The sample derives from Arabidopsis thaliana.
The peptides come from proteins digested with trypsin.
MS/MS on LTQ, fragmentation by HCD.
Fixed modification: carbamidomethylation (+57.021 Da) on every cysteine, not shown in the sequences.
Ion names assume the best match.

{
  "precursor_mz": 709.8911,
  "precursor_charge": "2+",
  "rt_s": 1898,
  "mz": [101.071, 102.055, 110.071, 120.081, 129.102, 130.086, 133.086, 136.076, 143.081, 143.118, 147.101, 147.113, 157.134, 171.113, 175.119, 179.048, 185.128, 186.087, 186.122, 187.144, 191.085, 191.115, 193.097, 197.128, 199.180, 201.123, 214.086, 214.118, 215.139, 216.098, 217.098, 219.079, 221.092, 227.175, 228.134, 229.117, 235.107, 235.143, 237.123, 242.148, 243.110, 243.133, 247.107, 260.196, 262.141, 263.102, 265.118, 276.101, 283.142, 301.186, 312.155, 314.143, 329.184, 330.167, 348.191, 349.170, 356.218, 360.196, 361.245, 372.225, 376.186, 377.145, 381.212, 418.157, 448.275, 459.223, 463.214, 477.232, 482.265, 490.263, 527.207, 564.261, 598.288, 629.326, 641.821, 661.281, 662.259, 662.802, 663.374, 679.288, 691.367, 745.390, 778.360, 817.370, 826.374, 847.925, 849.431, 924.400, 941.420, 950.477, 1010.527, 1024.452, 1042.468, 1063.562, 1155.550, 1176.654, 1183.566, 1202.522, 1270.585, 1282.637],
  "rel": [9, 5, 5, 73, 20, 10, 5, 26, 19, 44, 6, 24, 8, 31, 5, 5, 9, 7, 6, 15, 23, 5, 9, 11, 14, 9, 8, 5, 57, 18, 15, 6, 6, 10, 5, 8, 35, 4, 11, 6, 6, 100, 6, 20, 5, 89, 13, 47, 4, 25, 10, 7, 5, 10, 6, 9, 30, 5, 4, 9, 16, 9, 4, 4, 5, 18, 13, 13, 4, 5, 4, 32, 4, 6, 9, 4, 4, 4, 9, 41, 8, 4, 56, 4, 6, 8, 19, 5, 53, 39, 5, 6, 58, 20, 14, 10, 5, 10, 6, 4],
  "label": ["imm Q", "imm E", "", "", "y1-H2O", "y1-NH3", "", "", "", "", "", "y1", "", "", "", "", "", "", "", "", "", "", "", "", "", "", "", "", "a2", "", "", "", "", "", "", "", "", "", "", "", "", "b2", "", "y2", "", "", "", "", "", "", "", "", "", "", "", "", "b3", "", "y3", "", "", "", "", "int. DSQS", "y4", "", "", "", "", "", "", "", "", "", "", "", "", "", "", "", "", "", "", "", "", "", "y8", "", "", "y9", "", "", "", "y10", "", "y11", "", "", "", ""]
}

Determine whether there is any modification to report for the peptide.
None.

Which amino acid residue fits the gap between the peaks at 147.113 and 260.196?
The step is 113.083; leucine or isoleucine (L/I) has residue mass 113.084 and matches it.

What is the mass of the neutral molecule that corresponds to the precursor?
(m/z − 1.00728) × 2 = 1417.768 Da.

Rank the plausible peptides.
1. IEILTADSQSTLK | confident, 99%
Further peaks fit a co-eluting peptide: FDITYVDTNSDK/2 at m/z 709.33, with y2 262.141, b2 263.102, y3 349.170, b3 376.186, y4 463.214, b4 477.232, y5 564.261, y6 679.288, y7 778.360, y8 941.420, y9 1042.468, y10 1155.550, y11 1270.585